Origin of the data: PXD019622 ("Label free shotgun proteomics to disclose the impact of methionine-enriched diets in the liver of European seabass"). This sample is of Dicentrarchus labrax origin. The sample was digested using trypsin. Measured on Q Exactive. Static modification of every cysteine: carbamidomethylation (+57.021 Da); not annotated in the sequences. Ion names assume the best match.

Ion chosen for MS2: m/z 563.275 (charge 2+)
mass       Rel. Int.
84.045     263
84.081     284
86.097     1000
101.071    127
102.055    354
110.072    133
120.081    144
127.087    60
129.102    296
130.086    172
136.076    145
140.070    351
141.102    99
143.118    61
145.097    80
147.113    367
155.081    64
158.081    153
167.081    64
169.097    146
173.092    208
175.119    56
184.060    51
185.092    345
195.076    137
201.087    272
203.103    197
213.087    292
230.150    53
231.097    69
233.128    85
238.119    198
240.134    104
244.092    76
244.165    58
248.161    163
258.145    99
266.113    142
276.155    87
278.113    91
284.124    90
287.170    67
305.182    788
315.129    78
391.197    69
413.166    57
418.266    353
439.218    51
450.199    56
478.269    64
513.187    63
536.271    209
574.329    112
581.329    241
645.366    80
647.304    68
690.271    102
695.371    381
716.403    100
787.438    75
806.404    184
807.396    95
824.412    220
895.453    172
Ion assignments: y1 147.113, y2 248.161, y3 305.182, y4 418.266, y5 581.329, y6 695.371, y7 824.412, y8 895.453, b2 231.097, y1-H2O 129.102, y1-NH3 130.086, y2-H2O 230.150, y3-H2O 287.170, y7-H2O 806.404, b2-H2O 213.087, b3-H2O 284.124, b4-H2O 413.166, b6-H2O 690.271, a1 102.055, a2 203.103, int. TA-CO 145.097, int. TA-H2O 155.081, int. TA 173.092, int. AE 201.087, int. EN 244.092, int. NY 278.113, int. AEN 315.129, int. NYL 391.197, imm(E-H2O) 84.045, imm(K-NH3) 84.081, imm(L/I) 86.097, imm(Y) 136.076
Sequence: ETAENYLGTK (confidence 0.99)
Modifications: none
Elemental formula: C48H76N12O19
Protein: Stress-70 protein, mitochondrial (hspa9, A0A8C4HGC6)
Position in protein: 176-185
Taxon: Dicentrarchus labrax
Measured neutral mass: 1124.535 Da
Residues whose order the peaks leave open: E1-T2